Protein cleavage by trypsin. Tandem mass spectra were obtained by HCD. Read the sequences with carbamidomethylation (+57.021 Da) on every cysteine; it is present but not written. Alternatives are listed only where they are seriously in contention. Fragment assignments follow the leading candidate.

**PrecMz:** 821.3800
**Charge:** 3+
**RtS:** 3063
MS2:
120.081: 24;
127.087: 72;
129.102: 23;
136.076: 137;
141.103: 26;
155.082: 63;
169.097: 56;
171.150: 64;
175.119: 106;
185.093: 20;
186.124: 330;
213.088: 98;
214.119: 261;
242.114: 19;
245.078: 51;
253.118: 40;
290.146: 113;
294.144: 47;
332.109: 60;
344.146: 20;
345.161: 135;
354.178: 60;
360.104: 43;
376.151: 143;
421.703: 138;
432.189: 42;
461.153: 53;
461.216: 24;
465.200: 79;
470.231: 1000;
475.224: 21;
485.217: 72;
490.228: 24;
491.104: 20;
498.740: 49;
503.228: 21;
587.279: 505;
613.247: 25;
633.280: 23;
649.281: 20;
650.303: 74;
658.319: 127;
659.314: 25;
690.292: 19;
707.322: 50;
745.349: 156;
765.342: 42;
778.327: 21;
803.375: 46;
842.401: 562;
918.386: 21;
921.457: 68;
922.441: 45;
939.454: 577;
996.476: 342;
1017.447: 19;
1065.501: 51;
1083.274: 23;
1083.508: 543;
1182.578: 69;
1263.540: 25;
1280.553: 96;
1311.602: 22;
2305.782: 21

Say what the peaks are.
y1 +R (175.119) | y2 +D (290.146) | y4 +AE (490.228) | y5 +P (587.279) | y5²⁺ (294.144) | y6 +A (658.319) | y7 +S (745.349) | y8 +P (842.401) | y8²⁺ (421.703) | y9 +P (939.454) | y9²⁺ (470.231) | y10 +G (996.476) | y10²⁺ (498.740) | y11 +S (1083.508) | y12 +V (1182.578) | y13 +Q[Deamidated] (1311.602) | b2 +NV (214.119) | b3 +M (345.161) | b4 +S (432.189) | b5 +A (503.228) | b6 +F (650.303) | b7 +G (707.322) | b9 +LT (921.457) | b12 +DDQ[Deamidated] (1280.553) | y9-NH3 (922.441) | y11-H2O (1065.501) | b5-H2O (485.217) | b6-NH3 (633.280) | b7-NH3 (690.292) | b8-NH3 (803.375) | a2 (186.124) | internal-GP-CO (127.087) | internal-AP-CO (141.103) | internal-GP (155.082) | internal-AP (169.097) | internal-PS (185.093) | internal-SGP (242.114) | internal-DQ[Deamidated] (245.078) | internal-TDD (332.109) | internal-DQ[Deamidated]V (344.146) | internal-DDQ[Deamidated] (360.104) | internal-TDDQ[Deamidated] (461.153) | immonium F (120.081)

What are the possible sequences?
NVMSAFGLTDDQ[Deamidated]VSGPPSAPAEDR
Conf.: strong, 90%
Other candidates: NVMSAFGLTDDQVSGPPSAPAEDR selected as M+1 - very weak, 5%
Either deamidation, or the instrument picked a heavier isotope.

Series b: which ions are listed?
b2, b3, b4, b5, b6, b7, b9 and b12.

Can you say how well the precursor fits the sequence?
m/z (calc) = 821.3762; error = +4.6 ppm.

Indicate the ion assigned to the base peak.
The ion observed at m/z 470.231 is y9²⁺. It represents the last 9 residues (PPSAPAEDR), charge 2+.